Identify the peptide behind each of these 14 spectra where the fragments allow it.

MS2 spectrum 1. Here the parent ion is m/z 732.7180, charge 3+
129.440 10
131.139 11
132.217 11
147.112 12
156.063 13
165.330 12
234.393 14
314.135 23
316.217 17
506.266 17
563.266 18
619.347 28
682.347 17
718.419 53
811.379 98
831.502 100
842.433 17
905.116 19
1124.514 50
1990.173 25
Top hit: NM(ox)VHLAEPTDLQLVLDMIK (90%)
Modified residues: oxidation on M2
Source protein: Pentatricopeptide repeat-containing protein 2, mitochondrial-like (LOC113504744, A0A7E5WRQ0)
Species: Trichoplusia ni
Measured neutral mass: 2195.132 Da
Marked peaks: 147.112 = y1+; 314.135 = internal PTD; 506.266 = y4+; 619.347 = y5+; 682.347 = b6+; 718.419 = y6+; 811.379 = b7+; 831.502 = y7+; 1124.514 = b10+

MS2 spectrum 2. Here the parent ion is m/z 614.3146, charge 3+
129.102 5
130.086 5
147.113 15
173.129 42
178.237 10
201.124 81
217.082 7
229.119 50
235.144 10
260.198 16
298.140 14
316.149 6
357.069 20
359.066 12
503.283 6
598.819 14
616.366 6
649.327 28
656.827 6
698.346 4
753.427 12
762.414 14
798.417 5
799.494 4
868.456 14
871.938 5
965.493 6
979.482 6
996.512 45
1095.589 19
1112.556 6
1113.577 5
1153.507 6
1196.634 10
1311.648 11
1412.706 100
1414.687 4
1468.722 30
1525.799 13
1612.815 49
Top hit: VESITDTVQDHLNEIK (99%)
Modified residues: none
Source protein: phenylalanine--tRNA ligase (LOC113496381, A0A7E5VSX5)
Species: Trichoplusia ni
Measured neutral mass: 1839.922 Da
Marked peaks: 129.102 = y1-H2O+; 130.086 = y1-NH3+; 147.113 = y1+; 201.124 = a2+; 217.082 = internal ES; 229.119 = b2+; 260.198 = y2+; 298.140 = b3-H2O+; 316.149 = b3+; 503.283 = y4+; 598.819 = y10++; 616.366 = y5+; 698.346 = y12-NH3++; 753.427 = y6+; 868.456 = y7+; 979.482 = y8-NH3+; 996.512 = y8+; 1095.589 = y9+; 1196.634 = y10+; 1311.648 = y11+; 1412.706 = y12+; 1525.799 = y13+; 1612.815 = y14+

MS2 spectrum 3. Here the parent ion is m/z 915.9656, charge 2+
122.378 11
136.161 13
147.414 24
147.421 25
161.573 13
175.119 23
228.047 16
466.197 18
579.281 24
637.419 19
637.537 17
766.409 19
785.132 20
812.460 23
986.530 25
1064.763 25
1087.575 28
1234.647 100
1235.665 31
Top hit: (pyro)-QSTPSIFTSSPKPSLDR (90%)
Modified residues: cyclisation to pyroglutamate on the N-terminus
Source protein: non-specific serine/threonine protein kinase (LOC113498080, A0A7E5VZN1)
Species: Trichoplusia ni
Measured neutral mass: 1829.917 Da
Marked peaks: 175.119 = y1+; 466.197 = b5-H2O+; 579.281 = b6-H2O+; 766.409 = y14++; 812.460 = y7+; 986.530 = y9+; 1087.575 = y10+; 1234.647 = y11+

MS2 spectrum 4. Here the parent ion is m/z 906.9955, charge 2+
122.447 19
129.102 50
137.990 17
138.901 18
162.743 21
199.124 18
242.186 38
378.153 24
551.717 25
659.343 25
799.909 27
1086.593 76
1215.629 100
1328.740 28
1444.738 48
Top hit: LKQDIESQVLQLENR (90%)
Modified residues: none
Source protein: Beta-1,3-glucosyltransferase isoform X2 (LOC113508822, A0A7E5X3H9)
Species: Trichoplusia ni
Measured neutral mass: 1811.976 Da
Marked peaks: 242.186 = b2+; 659.343 = y5+; 1086.593 = y9+; 1215.629 = y10+; 1328.740 = y11+

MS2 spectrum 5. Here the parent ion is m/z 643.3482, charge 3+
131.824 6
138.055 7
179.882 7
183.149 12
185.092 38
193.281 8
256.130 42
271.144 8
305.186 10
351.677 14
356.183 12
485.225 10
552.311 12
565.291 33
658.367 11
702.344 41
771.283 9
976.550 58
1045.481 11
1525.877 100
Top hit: (ac)-AAAM(ox)PINPKPFLNSLTGK (90%)
Modified residues: acetylation on the N-terminus and oxidation on M4
Source protein: Sm protein F (LOC118272571, A0A2H1WM16)
Species: Spodoptera frugiperda
Measured neutral mass: 1927.023 Da
Marked peaks: 185.092 = b2+; 256.130 = b3+; 305.186 = y3+; 658.367 = y12++; 976.550 = y9+; 1525.877 = y14+

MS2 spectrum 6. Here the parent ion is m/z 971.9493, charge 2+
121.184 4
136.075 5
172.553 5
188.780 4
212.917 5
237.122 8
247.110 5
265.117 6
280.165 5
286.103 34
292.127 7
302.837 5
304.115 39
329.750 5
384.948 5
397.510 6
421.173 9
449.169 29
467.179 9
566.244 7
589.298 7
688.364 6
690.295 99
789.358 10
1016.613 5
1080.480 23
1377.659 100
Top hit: SDTYVPSIYQVPSDDEK (90%)
Modified residues: none
Source protein: Uncharacterized protein LOC113507609 isoform X1 (LOC113507609, A0A7E5X1H3)
Species: Trichoplusia ni
Measured neutral mass: 1941.884 Da
Marked peaks: 136.075 = imm Y; 237.122 = internal TY-CO; 247.110 = internal TY-H2O; 265.117 = internal TY; 286.103 = b3-H2O+; 292.127 = internal YQ; 304.115 = b3+; 449.169 = b4-H2O+; 467.179 = b4+; 566.244 = b5+; 589.298 = internal PSIYQ; 688.364 = internal PSIYQV; 690.295 = y6+; 789.358 = y7+; 1080.480 = y9+; 1377.659 = y12+

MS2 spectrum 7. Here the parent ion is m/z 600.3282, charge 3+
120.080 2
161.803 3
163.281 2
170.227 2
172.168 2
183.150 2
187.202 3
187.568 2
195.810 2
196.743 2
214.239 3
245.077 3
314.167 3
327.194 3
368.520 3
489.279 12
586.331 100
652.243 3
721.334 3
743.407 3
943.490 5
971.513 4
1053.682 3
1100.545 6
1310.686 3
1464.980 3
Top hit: GPSFIQLIDELPSLNR (90%)
Modified residues: none
Measured neutral mass: 1797.963 Da
Marked peaks: 120.080 = imm F; 245.077 = internal DE; 489.279 = y4+; 586.331 = y5+; 743.407 = b7+; 943.490 = y8+; 971.513 = b9+; 1100.545 = b10+; 1310.686 = b12+

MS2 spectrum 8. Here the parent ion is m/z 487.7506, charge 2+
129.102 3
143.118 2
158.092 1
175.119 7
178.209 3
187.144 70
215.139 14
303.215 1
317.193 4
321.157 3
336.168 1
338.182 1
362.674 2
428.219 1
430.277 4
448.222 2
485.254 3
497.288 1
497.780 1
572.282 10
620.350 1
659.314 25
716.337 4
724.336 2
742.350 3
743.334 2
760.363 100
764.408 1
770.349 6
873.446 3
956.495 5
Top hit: TLTSSFYR (99%)
Modified residues: none
Measured neutral mass: 973.487 Da
Marked peaks: 158.092 = y1-NH3+; 175.119 = y1+; 187.144 = a2+; 215.139 = b2+; 321.157 = y2-NH3+; 338.182 = y2+; 428.219 = y7-H2O++; 485.254 = y3+; 572.282 = y4+; 659.314 = y5+; 742.350 = y6-H2O+; 743.334 = y6-NH3+; 760.363 = y6+; 873.446 = y7+

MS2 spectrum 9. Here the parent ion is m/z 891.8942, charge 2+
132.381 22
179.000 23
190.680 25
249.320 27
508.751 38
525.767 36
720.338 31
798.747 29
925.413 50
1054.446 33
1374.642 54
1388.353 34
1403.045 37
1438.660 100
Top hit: SEQPSSLEQSM(ox)TGETR (60%)
Measured neutral mass: 1781.774 Da
Marked peaks: 925.413 = y8+; 1054.446 = y9+; 1374.642 = y13-CH4SO+; 1438.660 = y13+

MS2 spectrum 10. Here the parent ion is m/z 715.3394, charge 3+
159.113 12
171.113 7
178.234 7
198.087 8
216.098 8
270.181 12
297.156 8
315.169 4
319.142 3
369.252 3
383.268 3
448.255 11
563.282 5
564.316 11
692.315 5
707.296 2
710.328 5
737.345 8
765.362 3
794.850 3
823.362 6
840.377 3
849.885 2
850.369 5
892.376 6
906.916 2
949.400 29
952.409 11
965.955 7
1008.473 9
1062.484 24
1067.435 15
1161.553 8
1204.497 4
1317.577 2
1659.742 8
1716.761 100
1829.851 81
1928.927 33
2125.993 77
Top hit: QSVLGADRLHDEMEDVSSR (99%)
Modified residues: none
Source protein: Uncharacterized protein LOC113494126 isoform X1 (LOC113494126, A0A7E5VIJ3)
Species: Trichoplusia ni
Measured neutral mass: 2142.996 Da
Marked peaks: 171.113 = internal LG; 198.087 = b2-H2O+; 216.098 = b2+; 270.181 = internal VLG; 297.156 = b3-H2O+; 315.169 = b3+; 448.255 = y4+; 563.282 = y5+; 692.315 = y6+; 737.345 = y12++; 794.850 = y13++; 823.362 = y7+; 840.377 = b15-NH3++; 849.885 = y15-H2O++; 850.369 = y15-NH3++; 906.916 = y16-NH3++; 952.409 = y8+; 1008.473 = y18++; 1067.435 = y9+; 1204.497 = y10+; 1317.577 = y11+; 1659.742 = y14+; 1716.761 = y15+; 1829.851 = y16+; 1928.927 = y17+

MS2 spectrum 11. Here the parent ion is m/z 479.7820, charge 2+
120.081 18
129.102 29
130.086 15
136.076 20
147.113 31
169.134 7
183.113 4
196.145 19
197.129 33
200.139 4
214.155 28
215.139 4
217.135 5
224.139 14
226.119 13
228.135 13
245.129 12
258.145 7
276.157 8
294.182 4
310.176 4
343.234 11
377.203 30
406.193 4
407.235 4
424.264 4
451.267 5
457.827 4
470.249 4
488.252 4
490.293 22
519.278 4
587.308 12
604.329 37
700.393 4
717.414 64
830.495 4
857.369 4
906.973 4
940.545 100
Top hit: QLLNLTEK (99%)
Modified residues: none
Measured neutral mass: 957.549 Da
Marked peaks: 129.102 = y1-H2O+; 130.086 = y1-NH3+; 147.113 = y1+; 197.129 = internal LT-H2O; 200.139 = internal LN-CO; 214.155 = a2+; 215.139 = internal LT; 224.139 = b2-H2O+; 228.135 = internal LN; 258.145 = y2-H2O+; 276.157 = y2+; 377.203 = y3+; 407.235 = y7-NH3++; 451.267 = b4-H2O+; 490.293 = y4+; 587.308 = y5-NH3+; 604.329 = y5+; 700.393 = y6-NH3+; 717.414 = y6+; 830.495 = y7+

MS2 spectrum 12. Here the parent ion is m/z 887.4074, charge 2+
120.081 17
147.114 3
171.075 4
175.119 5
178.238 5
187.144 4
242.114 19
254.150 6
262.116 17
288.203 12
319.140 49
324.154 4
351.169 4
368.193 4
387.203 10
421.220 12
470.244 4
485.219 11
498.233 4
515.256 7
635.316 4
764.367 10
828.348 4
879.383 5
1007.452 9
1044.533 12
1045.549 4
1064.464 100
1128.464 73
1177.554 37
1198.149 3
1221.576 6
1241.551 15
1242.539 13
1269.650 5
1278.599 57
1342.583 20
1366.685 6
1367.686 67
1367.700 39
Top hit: FNGLTIGQDEVDYM(ox)R (99%)
Modified residues: oxidation on M14
Source protein: Multifunctional protein ADE2 (LOC113494584, A0A7E5VKG6)
Species: Trichoplusia ni
Measured neutral mass: 1772.800 Da
Marked peaks: 120.081 = imm F; 175.119 = y1+; 262.116 = b2+; 319.140 = b3+; 421.220 = y3-CH4SO+; 485.219 = y3+; 515.256 = b5-H2O+; 635.316 = y5-CH4SO+; 828.348 = y6+; 879.383 = y7-CH4SO+; 1064.464 = y9-CH4SO+; 1128.464 = y9+; 1177.554 = y10-CH4SO+; 1241.551 = y10+; 1278.599 = y11-CH4SO+; 1342.583 = y11+

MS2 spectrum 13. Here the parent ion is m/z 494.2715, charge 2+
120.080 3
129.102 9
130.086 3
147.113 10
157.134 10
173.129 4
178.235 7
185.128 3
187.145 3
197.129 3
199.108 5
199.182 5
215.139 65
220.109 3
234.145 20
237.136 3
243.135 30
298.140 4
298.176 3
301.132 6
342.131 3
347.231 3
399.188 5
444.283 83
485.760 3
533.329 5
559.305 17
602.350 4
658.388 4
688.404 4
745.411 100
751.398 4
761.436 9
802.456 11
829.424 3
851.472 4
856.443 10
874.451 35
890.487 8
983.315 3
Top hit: LESVDPISK (99%)
Modified residues: none
Measured neutral mass: 986.528 Da
Marked peaks: 129.102 = y1-H2O+; 130.086 = y1-NH3+; 147.113 = y1+; 215.139 = a2+; 234.145 = y2+; 243.135 = b2+; 298.176 = internal PIS; 347.231 = y3+; 399.188 = internal SVDP; 444.283 = y4+; 485.760 = parent-NH3++; 559.305 = y5+; 745.411 = y7+; 856.443 = y8-H2O+; 874.451 = y8+

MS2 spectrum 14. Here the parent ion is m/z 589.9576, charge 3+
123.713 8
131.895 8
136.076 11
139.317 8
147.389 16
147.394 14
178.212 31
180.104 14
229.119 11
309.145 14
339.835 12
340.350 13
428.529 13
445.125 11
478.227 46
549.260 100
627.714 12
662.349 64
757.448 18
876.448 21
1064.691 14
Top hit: C(cam)AAFESLLDVIASESR (90%)
Modified residues: carbamidomethylation on C1
Source protein: Sorting nexin-20 (LOC113493324, A0A7E5VFI4)
Species: Trichoplusia ni
Measured neutral mass: 1766.851 Da
Marked peaks: 229.119 = internal LD; 478.227 = y4+; 549.260 = y5+; 662.349 = y6+; 876.448 = y8+

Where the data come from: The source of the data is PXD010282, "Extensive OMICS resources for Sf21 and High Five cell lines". Organisms in this study: Spodoptera frugiperda and Trichoplusia ni. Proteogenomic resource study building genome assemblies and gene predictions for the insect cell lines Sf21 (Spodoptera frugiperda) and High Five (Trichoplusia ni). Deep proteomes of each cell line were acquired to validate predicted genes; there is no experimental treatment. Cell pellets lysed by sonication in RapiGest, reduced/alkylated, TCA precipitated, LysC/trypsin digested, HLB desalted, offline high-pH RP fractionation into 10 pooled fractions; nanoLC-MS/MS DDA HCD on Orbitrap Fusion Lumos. Digestion enzyme: trypsin. Note that fragments of known charge are reported as if singly charged.